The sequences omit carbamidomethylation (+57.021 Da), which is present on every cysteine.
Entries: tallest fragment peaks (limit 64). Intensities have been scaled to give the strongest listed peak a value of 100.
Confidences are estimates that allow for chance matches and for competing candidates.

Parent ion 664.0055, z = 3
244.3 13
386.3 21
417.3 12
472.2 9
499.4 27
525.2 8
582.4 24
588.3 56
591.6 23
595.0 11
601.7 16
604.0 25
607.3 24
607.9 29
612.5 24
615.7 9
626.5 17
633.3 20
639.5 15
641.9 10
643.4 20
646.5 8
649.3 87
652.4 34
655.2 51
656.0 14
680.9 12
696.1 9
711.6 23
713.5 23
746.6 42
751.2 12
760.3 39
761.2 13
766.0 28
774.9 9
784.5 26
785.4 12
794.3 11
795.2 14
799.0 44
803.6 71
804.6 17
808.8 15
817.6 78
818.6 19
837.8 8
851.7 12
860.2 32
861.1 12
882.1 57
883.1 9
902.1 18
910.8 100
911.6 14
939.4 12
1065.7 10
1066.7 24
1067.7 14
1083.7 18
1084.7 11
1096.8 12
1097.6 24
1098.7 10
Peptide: IDKN(deam)GRENYDATIIPNR
Probability correct: 80%
Competing matches: IDKNGREN(deam)YDATIIPNR [15%]
Observed mass: 1988.995 Da
Fragment assignments (first sequence): {"y3": 386.3, "b4": 472.2, "y4": 499.4, "y15^3": 588.3, "b10-H2O^2": 595.0, "b10^2": 604.0, "y5": 612.5, "b11^2": 639.5, "y6": 713.5, "b13^2": 746.6, "y13^2": 760.3, "y7": 784.5, "y7 M+1": 785.4, "y14^2": 817.6, "b15^2": 851.7, "y16^2": 939.4}

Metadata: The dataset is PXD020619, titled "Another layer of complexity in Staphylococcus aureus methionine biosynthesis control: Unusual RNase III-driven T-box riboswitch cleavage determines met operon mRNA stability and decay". The sample was sourced from Staphylococcus aureus subsp. aureus str. Newman. Experimental condition: strain: Newman; material: cells; medium: chemically defined medium without methionine; treatment: methionine addition after methionine deprivation; dose: 10 mM methionine; time: 60 min after methionine addition; method: Orbitrap Elite, label-free. Protein digestion was performed with trypsin. Method used for fragmentation: CID. Fragments were measured at unit resolution, so match them within 0.5 m/z.